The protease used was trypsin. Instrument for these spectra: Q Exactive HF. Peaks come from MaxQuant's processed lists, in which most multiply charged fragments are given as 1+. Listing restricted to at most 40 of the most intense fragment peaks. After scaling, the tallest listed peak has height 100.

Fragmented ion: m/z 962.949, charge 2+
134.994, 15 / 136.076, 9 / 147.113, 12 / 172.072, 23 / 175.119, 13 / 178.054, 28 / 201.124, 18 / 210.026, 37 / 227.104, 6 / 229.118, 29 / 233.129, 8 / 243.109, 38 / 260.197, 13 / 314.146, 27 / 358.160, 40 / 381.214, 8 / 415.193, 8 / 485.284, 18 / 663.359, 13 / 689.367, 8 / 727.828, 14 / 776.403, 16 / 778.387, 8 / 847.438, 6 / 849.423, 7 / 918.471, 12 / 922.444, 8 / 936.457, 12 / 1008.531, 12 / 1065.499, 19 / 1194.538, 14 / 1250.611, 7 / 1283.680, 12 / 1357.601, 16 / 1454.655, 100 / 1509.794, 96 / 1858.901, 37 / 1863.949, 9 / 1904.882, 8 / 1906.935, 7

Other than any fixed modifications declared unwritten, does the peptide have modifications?
No modification to report.

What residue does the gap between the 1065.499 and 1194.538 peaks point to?
Subtraction gives 129.039, which matches the residue mass of glutamate (E) (129.043).

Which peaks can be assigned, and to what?
Y immonium = 136.076, y1 = 175.119, a2 = 201.124, b2 = 229.118, b3 = 358.160, y5 = 663.359, y12(2+) = 727.828, y6 = 778.387, y7 = 849.423, y8 = 936.457, y9 = 1065.499, y10 = 1194.538, y11 = 1357.601, y12 = 1454.655

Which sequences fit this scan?
VEELPYEESADNQFVR
Confidence: 99%
Close rivals: n/a

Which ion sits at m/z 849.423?
At m/z 849.423 the ion is y7, which denotes the last 7 residues (ADNQFVR), charge 1+.

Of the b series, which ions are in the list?
b2 and b3.

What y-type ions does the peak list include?
y1, y5, y6, y7, y8, y9, y10, y11 and y12.